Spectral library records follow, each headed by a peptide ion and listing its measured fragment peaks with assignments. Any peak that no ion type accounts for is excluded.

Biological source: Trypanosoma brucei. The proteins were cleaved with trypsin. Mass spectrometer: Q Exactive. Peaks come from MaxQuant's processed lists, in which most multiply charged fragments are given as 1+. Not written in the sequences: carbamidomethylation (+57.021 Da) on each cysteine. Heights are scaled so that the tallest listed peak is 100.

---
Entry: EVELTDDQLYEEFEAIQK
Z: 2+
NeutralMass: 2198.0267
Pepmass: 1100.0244
data:
  - [101.072, 17.54, "imm. Q"]
  - [102.055, 33.89, "a1"]
  - [120.081, 19.21, "imm. F"]
  - [129.103, 61.77, "y1-H2O"]
  - [136.076, 35.50, "imm. Y"]
  - [147.113, 22.53, "y1"]
  - [157.134, 18.86, "internal AI-CO"]
  - [185.129, 36.74, "internal AI"]
  - [197.128, 18.76, "internal LT-H2O"]
  - [201.124, 56.98, "a2"]
  - [211.108, 33.91, "b2-H2O"]
  - [215.140, 13.34, "internal LT"]
  - [229.119, 52.25, "b2"]
  - [242.150, 12.89, "internal QL"]
  - [243.134, 35.40, "internal EL"]
  - [257.161, 11.81, "y2-H2O"]
  - [258.145, 39.60, "y2-NH3"]
  - [275.172, 36.18, "y2"]
  - [314.171, 39.18, "internal EAI"]
  - [340.152, 38.96, "b3-H2O"]
  - [358.164, 64.70, "b3"]
  - [388.255, 21.56, "y3"]
  - [453.235, 8.28, "b4-H2O"]
  - [459.294, 43.09, "y4"]
  - [554.279, 22.30, "b5-H2O"]
  - [588.336, 14.99, "y5"]
  - [735.412, 30.74, "y6"]
  - [864.440, 24.62, "y7"]
  - [993.491, 37.65, "y8"]
  - [1156.552, 100.00, "y9"]
  - [1269.630, 22.34, "y10"]
How sure: high
Also possible: EVELTNDQLYEEFEAIQK via the M+1 peak (very low)